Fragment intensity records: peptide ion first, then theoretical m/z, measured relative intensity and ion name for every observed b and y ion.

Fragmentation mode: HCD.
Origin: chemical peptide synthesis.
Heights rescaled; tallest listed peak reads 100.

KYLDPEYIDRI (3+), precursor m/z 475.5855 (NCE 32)
132.102|5 y1
258.661|3 y4^2+
288.203|31 y2
292.166|5 b2
340.192|4 y5^2+
403.230|84 y3
405.250|24 b3
453.240|3 y7^2+
455.221|2 b7^2+
516.314|100 y4
520.277|93 b4
567.295|9 y9^2+
617.329|13 b5
679.377|96 y5
746.372|40 b6
808.420|9 y6
905.473|2 y7
909.435|7 b7

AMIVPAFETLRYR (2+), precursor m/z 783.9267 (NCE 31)
175.119|16 y1
203.085|65 b2
316.169|100 b3
338.182|6 y2
415.237|11 b4
492.767|2 y7^2+
494.283|1 y3
576.812|88 y9^2+
607.367|1 y4
626.346|26 y10^2+
682.888|11 y11^2+
708.415|9 y5
748.408|11 y12^2+
837.458|3 y6
984.526|4 y7
1055.563|5 y8
1152.616|88 y9
1229.671|3 b11
1251.684|8 y10
1364.769|4 y11
1392.734|3 b12

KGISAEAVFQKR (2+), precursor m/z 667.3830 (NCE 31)
175.119|59 y1
186.124|10 b2
299.208|40 b3
303.214|5 y2
386.240|9 b4
431.272|7 y3
457.277|16 b5
518.283|10 y9^2+
574.825|19 y10^2+
578.341|23 y4
586.320|16 b6
603.336|45 y11^2+
657.357|11 b7
677.409|24 y5
748.446|48 y6
756.425|14 b8
877.489|47 y7
948.526|47 y8
1031.552|9 b10
1035.558|100 y9
1148.642|16 y10
1159.647|13 b11
1205.664|56 y11

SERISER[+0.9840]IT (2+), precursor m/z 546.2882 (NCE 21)
120.066|33 y1
217.082|2 b2
233.150|29 y2
373.183|2 b3
390.235|4 y3
430.217|92 b7^2+
486.267|4 b4
486.759|100 b8^2+
519.277|1 y4
573.299|3 b5
702.342|9 b6
719.393|2 y6
859.427|61 b7
875.495|1 y7
972.511|20 b8

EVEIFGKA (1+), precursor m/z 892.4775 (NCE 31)
218.150|16 y2
229.118|19 b2
275.171|24 y3
358.161|100 b3
422.240|43 y4
471.245|22 b4
535.324|17 y5

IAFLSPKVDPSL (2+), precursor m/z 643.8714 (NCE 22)
132.102|6 y1
185.128|32 b2
219.134|3 y2
316.187|25 y3
332.197|56 b3
421.735|1 y8^2+
431.214|4 y4
445.281|25 b4
532.313|18 b5
534.808|6 b10^2+
551.811|36 y10^2+
578.324|16 b11^2+
587.329|3 y11^2+
658.377|2 y6
755.430|70 y7
842.462|100 y8
856.529|5 b8
955.546|42 y9
971.556|35 b9
1068.609|2 b10
1102.614|38 y10
1155.641|10 b11
1173.651|11 y11

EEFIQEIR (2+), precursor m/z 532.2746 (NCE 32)
175.119|20 y1
259.092|23 b2
288.203|26 y2
329.698|3 y5^2+
403.232|3 y6^2+
406.161|5 b3
417.246|25 y3
545.304|100 y4
658.388|49 y5
805.457|58 y6
934.499|4 y7

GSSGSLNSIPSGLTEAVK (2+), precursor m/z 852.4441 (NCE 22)
147.113|3 y1
246.181|2 y2
317.218|2 y3
376.146|2 b5
446.261|1 y4
489.230|4 b6
547.309|3 y5
603.273|4 b7
690.305|4 b8
717.414|1 y7
780.417|3 y16^2+
803.389|24 b9
901.499|100 y9
1014.583|7 y10
1101.615|8 y11
1215.658|9 y12
1328.742|2 y13
1557.776|1 b17

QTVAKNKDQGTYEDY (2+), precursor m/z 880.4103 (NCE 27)
182.081|16 y1
230.114|37 b2
297.108|21 y2
329.182|16 b3
400.219|16 b4
426.151|11 y3
589.214|21 y4
667.839|11 b12^2+
680.804|5 y11^2+
716.323|11 y12^2+
732.360|32 b13^2+
747.283|5 y6
765.857|21 y13^2+
770.452|5 b7
789.873|100 b14^2+
816.381|16 y14^2+
875.342|21 y7
885.479|16 b8
1013.537|11 b9
1118.464|11 y9
1171.607|11 b11
1232.507|21 y10
1360.602|16 y11
1431.639|21 y12
1530.707|5 y13